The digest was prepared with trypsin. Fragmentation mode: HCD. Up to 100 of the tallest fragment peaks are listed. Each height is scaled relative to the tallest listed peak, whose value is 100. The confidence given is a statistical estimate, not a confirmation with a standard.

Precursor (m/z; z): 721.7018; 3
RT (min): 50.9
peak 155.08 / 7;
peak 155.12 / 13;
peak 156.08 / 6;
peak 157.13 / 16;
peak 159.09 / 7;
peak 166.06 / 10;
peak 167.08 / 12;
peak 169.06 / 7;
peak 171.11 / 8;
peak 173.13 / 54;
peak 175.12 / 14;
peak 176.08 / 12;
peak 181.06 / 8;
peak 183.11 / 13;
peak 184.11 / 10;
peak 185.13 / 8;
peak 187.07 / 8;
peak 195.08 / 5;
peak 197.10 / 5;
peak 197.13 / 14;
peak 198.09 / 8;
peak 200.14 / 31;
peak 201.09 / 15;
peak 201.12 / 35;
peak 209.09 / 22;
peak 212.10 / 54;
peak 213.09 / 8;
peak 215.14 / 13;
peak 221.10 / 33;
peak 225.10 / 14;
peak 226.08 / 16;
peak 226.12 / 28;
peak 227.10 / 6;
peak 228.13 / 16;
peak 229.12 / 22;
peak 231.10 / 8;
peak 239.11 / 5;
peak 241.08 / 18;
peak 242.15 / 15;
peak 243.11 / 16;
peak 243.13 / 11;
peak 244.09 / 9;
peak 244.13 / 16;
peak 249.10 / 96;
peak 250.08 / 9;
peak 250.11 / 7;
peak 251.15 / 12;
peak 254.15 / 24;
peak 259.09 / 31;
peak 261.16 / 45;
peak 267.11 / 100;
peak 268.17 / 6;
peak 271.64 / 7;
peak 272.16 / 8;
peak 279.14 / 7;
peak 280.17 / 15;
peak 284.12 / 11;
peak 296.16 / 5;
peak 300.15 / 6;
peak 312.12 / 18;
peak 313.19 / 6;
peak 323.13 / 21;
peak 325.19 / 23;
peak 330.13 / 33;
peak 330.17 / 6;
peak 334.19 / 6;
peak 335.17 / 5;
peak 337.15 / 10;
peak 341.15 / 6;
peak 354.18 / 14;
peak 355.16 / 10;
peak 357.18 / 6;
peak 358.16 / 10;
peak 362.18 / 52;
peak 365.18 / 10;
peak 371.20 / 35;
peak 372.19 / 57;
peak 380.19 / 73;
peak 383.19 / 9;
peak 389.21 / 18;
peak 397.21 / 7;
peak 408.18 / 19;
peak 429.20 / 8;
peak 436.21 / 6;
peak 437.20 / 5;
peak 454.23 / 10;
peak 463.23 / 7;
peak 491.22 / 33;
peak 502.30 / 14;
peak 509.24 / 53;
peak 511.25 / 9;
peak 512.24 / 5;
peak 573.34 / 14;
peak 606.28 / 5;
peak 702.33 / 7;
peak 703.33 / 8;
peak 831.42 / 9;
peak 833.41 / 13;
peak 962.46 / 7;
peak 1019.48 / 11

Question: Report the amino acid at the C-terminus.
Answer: K (lysine).

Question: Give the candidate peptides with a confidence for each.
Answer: EHLEPNLEGLTVEEAIQNK
Posterior probability: 99%

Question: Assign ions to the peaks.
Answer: {"y2": 261.16, "y3": 389.21, "y4": 502.30, "y5": 573.34, "y7": 831.42, "b2": 267.11, "b3": 380.19, "b4": 509.24, "b5": 606.28, "b7": 833.41, "b8": 962.46, "b9": 1019.48, "y2-NH3": 244.13, "y3-H2O": 371.20, "y3-NH3": 372.19, "b2-H2O": 249.10, "b3-H2O": 362.18, "b4-H2O": 491.22, "b6-H2O": 702.33, "a2": 239.11, "int(GLT-H2O)": 254.15, "int(GLT)": 272.16, "int(EEA-H2O)": 312.12, "int(AIQ)": 313.19, "int(EPN-H2O)": 323.13, "int(PNL)": 325.19, "int(EEA)": 330.13, "int(TVE)": 330.17, "int(EPN)": 341.15, "int(NLE)": 357.18, "int(VEE)": 358.16, "int(VEEA)": 429.20, "int(PNLEG)": 511.25}

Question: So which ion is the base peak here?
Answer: The ion b2 accounts for m/z 267.11: the first 2 residues (EH), charge 1+.

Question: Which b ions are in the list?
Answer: b2, b3, b4, b5, b7, b8 and b9.

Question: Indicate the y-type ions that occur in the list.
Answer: y2, y3, y4, y5 and y7.

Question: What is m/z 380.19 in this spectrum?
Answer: m/z 380.19 is identified as b3, representing the first 3 residues (EHL), charge 1+.